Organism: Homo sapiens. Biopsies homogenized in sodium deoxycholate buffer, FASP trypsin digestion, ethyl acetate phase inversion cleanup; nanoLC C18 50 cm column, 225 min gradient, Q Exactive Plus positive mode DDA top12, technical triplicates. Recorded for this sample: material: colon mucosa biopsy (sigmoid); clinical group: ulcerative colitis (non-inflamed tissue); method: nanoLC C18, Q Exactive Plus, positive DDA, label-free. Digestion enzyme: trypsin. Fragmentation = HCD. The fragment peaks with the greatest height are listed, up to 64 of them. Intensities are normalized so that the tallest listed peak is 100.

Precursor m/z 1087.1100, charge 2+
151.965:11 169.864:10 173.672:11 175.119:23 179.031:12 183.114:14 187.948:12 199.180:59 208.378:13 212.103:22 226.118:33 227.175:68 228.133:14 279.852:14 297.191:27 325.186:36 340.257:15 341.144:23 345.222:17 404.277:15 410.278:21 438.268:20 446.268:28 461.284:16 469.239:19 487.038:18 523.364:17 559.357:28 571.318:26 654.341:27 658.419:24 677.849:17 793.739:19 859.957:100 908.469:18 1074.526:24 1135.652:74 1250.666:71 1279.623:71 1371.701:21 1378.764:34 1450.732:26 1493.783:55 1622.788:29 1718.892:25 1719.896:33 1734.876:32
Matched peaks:
  175.119 y1 +R
  345.222 y3 +GL
  446.268 y4 +T
  559.357 y5 +I
  658.419 y6 +V
  1135.652 y11
  1250.666 y12 +D
  1378.764 y13 +K
  1493.783 y14 +D
  1718.892 y16 +PQ
  859.957 y16(2+)
  227.175 b2 +IL
  340.257 b3 +L
  908.469 y17-NH3(2+)
  199.180 a2
  212.103 internal-NP
  226.118 internal-PQ
  228.133 internal-LN
  325.186 internal-LNP
  341.144 internal-PQD
  438.268 internal-LLNP
  469.239 internal-PQDK
  1719.896 y16 iso1
Candidate sequences:
#1 ILLNPQDKDGSFSVVITGLR with an M+1 precursor, probability 90%
Share of listed intensity explained: 62%
Bond coverage: 12 of 19
Protein's organism: Homo sapiens
Measured neutral mass: 2172.205 Da (M+1 peak)
Order not fixed by the main ion series: P5-Q6, G10-V14, G18-L19